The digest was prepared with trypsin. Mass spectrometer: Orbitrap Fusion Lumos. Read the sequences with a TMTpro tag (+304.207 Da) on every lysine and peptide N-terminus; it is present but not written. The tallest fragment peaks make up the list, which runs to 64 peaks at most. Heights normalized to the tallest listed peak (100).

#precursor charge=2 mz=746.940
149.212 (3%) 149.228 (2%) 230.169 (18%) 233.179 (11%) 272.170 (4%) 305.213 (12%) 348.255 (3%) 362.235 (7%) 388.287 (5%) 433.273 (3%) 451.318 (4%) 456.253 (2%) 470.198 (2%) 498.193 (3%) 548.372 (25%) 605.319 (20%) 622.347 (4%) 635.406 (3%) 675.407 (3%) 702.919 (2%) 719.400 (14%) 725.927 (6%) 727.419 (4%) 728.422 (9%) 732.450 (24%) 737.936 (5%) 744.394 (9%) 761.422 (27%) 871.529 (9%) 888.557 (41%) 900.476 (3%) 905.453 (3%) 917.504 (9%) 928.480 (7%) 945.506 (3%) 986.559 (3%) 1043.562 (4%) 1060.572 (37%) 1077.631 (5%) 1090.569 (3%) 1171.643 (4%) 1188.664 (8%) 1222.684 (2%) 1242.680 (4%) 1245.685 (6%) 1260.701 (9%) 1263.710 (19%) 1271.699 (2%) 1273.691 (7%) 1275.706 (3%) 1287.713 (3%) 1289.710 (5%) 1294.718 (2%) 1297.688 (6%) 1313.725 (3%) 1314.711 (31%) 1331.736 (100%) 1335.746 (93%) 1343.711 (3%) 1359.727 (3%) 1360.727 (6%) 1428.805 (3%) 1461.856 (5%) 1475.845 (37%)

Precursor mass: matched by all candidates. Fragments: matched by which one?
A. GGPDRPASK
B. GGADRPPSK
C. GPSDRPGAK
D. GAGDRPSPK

GAGDRPSPK, option D.

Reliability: 99%
Interpreted peaks: intact tag at 305.213, b1 at 362.235, b2 at 433.273, y1 at 451.318, y2 at 548.372, b4 at 605.319, y3 at 635.406, y4 at 732.450, precursor-H2O++ at 737.936, b5-NH3 at 744.394, b5 at 761.422, y5-NH3 at 871.529, y5 at 888.557, b7-NH3 at 928.480, b7 at 945.506, y6-NH3 at 986.559